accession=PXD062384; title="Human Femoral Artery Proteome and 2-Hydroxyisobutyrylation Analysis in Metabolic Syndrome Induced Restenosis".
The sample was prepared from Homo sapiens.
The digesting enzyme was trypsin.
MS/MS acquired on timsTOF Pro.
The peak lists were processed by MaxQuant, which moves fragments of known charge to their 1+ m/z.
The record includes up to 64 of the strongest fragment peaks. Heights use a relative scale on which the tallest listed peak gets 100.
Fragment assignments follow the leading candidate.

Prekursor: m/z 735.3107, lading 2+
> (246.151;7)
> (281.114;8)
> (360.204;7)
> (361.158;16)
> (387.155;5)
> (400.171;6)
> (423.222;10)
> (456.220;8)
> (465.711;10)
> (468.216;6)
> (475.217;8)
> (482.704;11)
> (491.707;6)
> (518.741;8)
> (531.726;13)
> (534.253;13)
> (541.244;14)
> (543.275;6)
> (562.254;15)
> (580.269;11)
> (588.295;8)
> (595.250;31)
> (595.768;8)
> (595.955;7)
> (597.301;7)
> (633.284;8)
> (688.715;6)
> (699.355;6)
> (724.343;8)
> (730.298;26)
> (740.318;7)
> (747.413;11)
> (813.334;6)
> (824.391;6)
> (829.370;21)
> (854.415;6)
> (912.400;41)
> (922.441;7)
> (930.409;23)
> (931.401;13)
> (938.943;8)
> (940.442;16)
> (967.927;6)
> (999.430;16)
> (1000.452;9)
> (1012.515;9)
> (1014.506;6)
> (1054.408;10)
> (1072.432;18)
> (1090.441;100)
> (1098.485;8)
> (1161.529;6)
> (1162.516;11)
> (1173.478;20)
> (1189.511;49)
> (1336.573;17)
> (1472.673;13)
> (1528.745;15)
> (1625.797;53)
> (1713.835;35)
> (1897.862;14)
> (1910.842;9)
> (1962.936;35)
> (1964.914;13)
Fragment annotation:
mz,ion
281.114,y2
740.318,y6
730.298,b6
829.370,b7
930.409,b8
465.711,b8(2+)
1090.441,b9
1189.511,b10
595.250,b10(2+)
1336.573,b11
912.400,b8-18
1072.432,b9-18
What it could be:
1) SC[Carbamidomethyl]RPNDVTC[Carbamidomethyl]VFD [secure, 99%]
Modifications: carbamidomethylation on C2 and carbamidomethylation on C9; Calculated mass: 1468.6075 Da; Precursor error: -0.4 ppm; Explained intensity: 37%; Observed mass: 1468.607 Da; Peptide ends: one end was not made by the enzyme